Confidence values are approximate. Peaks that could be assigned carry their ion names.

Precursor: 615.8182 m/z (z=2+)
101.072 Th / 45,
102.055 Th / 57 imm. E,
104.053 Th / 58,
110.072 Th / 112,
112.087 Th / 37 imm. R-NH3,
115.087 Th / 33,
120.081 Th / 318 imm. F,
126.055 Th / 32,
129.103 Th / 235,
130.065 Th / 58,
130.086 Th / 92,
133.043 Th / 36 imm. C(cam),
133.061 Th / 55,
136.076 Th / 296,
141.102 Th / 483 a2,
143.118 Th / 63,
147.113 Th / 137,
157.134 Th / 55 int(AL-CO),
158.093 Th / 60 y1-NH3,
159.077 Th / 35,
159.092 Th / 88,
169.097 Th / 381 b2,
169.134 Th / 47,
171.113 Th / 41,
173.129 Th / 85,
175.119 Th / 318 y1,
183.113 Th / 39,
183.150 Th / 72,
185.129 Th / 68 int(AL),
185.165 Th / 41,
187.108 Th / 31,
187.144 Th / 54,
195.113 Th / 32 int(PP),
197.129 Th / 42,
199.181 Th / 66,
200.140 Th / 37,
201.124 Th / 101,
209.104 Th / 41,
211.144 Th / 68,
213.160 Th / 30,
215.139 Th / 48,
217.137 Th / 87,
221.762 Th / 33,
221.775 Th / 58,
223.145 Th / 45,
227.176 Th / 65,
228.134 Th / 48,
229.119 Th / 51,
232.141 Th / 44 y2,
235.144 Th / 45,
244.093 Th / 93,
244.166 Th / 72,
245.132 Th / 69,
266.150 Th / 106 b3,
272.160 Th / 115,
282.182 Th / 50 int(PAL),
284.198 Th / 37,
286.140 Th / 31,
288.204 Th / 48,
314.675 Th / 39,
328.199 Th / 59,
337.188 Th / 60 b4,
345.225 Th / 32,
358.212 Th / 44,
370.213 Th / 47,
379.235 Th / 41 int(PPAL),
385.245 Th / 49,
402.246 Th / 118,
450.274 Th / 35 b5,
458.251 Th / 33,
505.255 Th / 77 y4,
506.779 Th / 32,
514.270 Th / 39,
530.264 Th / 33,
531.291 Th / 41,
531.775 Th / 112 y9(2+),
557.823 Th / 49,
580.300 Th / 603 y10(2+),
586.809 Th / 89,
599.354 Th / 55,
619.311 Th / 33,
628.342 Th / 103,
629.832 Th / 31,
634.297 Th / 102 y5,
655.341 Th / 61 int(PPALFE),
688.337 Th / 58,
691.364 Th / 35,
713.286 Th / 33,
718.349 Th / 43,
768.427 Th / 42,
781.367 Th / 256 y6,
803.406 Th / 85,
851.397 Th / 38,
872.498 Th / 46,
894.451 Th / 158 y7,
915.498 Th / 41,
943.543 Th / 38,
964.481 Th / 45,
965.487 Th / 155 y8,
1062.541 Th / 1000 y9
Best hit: APPALFELC[+57.0215]GR
Probability correct: 98%
Calculated mass: 1229.6227 Da
Precursor error: -0.7 ppm
Intensity explained: 51%
From protein: Leucine-rich repeat-containing protein 41 (LRRC41, Q15345)
Precursor neutral mass: 1229.622 Da

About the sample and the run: The sample was sourced from Homo sapiens. Experimental condition: material: bladder tissue; method: LC-MS/MS, Q Exactive HF. Fragmentation type: HCD.